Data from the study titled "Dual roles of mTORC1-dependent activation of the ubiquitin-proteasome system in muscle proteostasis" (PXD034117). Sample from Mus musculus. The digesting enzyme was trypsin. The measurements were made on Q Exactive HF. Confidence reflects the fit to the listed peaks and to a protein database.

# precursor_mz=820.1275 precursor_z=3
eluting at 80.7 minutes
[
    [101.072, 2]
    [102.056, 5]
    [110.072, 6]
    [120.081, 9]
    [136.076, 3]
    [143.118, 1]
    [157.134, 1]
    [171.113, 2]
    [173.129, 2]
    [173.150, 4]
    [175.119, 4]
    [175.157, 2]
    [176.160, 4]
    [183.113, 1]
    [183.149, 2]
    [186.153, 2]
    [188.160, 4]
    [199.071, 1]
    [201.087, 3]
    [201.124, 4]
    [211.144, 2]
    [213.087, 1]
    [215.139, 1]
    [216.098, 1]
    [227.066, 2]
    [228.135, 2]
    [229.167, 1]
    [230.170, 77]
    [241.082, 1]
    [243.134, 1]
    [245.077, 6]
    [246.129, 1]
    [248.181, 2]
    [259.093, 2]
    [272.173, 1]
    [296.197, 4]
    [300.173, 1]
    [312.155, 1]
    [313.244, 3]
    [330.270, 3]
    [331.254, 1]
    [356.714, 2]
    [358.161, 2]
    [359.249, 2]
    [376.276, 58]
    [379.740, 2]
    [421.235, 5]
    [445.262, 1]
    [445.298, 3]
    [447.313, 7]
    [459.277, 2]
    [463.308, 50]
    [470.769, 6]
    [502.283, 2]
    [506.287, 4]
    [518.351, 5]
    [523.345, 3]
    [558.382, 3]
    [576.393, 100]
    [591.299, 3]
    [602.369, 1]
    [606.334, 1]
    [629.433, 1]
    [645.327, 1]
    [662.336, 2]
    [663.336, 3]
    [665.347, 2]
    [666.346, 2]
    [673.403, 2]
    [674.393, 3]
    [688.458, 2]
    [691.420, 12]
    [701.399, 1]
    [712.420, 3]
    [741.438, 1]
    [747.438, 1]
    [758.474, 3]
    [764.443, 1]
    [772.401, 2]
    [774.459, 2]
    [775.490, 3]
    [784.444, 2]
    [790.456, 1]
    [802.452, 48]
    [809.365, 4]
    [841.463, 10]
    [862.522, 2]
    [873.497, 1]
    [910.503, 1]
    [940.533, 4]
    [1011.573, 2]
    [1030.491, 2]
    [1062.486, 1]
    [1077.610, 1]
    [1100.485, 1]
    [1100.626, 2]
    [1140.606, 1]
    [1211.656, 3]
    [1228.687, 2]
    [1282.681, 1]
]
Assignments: 376.276 = y1, 447.313 = y2, 518.351 = y3, 688.458 = y5, 775.490 = y6, 862.522 = y7, 1077.610 = y9, 445.262 = b2, 502.283 = b3, 712.420 = b5, 841.463 = b6, 940.533 = b7, 1011.573 = b8, 1140.606 = b9, 1211.656 = b10, 1282.681 = b11, 359.249 = y1-NH3, 101.072 = immonium Q, 102.056 = immonium E, 230.170 = whole tag
Putative peptide: [TMT6plex]-SQGPLEVAEAAVSQSSGLAAK[TMT6plex]
Estimated probability: 99%
Modified residues: a TMT 6/10/11-plex tag on the N-terminus and a TMT 6/10/11-plex tag on K21
Elemental formula: C100[13C]8H182N26[15N]2O36
Theoretical neutral mass: 2457.3481 Da
Error: +5.1 ppm
Matched intensity: 33%
Protein's organism: Mus musculus
Measured neutral mass: 2457.361 Da
Order not fixed by the main ion series: S1-Q2, P4-L5, S13-Q14, G17-L18